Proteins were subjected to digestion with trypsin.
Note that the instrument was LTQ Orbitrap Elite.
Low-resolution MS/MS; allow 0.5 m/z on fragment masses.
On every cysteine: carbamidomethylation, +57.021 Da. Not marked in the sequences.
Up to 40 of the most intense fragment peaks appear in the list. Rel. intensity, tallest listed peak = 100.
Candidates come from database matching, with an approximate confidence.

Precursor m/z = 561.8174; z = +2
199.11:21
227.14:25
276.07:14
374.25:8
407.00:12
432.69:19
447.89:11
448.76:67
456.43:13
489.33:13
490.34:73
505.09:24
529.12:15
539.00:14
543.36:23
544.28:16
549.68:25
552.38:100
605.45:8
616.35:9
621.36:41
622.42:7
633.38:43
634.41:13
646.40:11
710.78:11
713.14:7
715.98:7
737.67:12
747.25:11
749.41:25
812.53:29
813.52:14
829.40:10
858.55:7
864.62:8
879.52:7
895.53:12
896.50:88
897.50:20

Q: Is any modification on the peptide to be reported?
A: Yes, the peptide has a SILAC label on K9.

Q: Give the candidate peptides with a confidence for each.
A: LIFQMPQNK[+4.0251] (99%)

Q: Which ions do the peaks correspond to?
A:
  227.14 b2
  374.25 b3
  448.76 y7²⁺
  490.34 y4
  552.38 prec-H2O²⁺
  616.35 b5-NH3
  621.36 y5
  622.42 y5+i
  633.38 b5
  634.41 b5+i
  749.41 y6
  858.55 b7
  879.52 y7-NH3
  896.50 y7
  897.50 y7+i

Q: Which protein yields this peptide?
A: Ras GTPase-activating-like protein IQGAP1 (IQGAP1, P46940), residues 989 to 997; the same sequence is also encoded elsewhere (other genes: 2).

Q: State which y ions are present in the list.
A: y4, y5, y6 and y7.

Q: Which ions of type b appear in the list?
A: b2, b3, b5 and b7.

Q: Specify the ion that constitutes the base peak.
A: The peak at m/z 552.38 comes from prec-H2O²⁺, that is, the whole peptide after loss of water.